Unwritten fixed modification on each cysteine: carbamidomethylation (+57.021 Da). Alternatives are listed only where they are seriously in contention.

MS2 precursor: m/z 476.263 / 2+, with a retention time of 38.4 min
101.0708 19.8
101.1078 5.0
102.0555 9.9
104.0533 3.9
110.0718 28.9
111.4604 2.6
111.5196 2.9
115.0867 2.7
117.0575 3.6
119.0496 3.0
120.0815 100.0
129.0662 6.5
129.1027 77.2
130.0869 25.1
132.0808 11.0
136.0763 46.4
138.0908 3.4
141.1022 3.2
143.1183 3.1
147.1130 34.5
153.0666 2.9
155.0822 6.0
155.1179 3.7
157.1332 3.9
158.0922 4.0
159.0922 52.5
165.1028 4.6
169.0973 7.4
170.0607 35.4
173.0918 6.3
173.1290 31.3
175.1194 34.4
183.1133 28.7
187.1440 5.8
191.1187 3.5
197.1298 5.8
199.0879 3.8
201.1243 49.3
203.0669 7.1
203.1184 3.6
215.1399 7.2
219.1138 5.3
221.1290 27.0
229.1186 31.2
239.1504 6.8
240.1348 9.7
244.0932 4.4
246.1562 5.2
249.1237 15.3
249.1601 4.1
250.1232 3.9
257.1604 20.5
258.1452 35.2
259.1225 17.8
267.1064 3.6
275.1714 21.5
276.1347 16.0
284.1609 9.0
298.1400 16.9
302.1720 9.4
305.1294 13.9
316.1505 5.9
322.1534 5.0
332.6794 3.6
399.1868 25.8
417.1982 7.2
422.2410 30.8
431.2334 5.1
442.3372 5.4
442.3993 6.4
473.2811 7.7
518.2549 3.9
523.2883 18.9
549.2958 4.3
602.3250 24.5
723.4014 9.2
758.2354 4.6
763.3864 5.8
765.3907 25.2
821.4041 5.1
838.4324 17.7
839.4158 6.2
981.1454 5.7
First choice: IDSLTFQK
Estimated confidence: 99%
Mods: none
Formula: C43H70N10O14
Calculated mass: 950.5073 Da
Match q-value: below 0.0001
Protein: Uncharacterized protein (FUT82_08045, A0A0B7GUB5)
Measured neutral mass: 950.511 Da
Annotated peaks: 101.07 [immonium Q], 101.11 [immonium K], 120.08 [immonium F], 129.10 [y1-H2O], 130.09 [y1-NH3], 147.11 [y1], 201.12 [a2], 229.12 [b2], 257.16 [y2-H2O], 258.15 [y2-NH3], 275.17 [y2], 284.16 [int(SLT-H2O)], 298.14 [b3-H2O], 302.17 [int(SLT)], 316.15 [b3], 417.20 [int(DSLT)], 422.24 [y3], 523.29 [y4], 723.40 [y6], 821.40 [y7-NH3], 838.43 [y7]

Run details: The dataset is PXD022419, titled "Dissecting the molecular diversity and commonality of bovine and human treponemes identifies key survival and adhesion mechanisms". Sample conditions: material: cell pellet. Enzyme used for proteolysis: trypsin. Run on Q Exactive.